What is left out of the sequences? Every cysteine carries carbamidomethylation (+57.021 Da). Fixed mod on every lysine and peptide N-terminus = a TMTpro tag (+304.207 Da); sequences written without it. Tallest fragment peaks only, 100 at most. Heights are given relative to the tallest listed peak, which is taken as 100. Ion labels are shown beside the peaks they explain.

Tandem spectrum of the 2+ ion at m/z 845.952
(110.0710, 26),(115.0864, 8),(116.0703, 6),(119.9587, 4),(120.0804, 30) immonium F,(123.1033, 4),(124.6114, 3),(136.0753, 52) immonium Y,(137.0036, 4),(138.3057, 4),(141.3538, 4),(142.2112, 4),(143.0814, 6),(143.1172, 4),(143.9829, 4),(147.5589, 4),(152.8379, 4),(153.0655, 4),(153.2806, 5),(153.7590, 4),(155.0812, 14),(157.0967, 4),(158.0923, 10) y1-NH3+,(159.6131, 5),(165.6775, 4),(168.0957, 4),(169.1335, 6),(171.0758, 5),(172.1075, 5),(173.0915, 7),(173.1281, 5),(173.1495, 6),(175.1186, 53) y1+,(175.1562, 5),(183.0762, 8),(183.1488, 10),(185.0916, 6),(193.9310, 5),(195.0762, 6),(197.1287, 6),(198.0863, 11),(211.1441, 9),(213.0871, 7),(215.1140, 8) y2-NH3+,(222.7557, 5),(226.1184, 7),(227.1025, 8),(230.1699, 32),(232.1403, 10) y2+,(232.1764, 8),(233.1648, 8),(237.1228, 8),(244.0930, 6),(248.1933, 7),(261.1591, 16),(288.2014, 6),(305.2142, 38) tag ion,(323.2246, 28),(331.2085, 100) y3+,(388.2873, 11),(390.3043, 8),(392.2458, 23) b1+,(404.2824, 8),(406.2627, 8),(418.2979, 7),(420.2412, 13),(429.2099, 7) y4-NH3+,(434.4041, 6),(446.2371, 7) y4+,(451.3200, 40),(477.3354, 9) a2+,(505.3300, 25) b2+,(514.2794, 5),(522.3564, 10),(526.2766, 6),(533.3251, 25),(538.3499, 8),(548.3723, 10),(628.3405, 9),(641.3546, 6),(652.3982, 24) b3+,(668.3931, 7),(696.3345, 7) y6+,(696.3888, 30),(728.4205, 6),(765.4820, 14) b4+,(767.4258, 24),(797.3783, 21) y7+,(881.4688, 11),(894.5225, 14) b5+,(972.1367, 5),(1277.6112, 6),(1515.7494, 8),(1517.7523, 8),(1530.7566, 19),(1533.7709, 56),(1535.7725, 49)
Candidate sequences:
1. SLFIETYSDVGR	confident
Intensity explained: 36%
Backbone bonds with an ion: 10 of 11
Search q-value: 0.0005
Source protein: F-box only protein 3 (Fbxo3, Q9DC63)
Protein positions: 77-88
Taxon: Mus musculus
Observed mass: 1689.889 Da

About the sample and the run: The biological material was derived from Mus musculus. Experimental condition: material: chondrocytes; extract: total protein (unenriched); fraction: 07. Protease: trypsin. Note that the instrument was Orbitrap Fusion Lumos.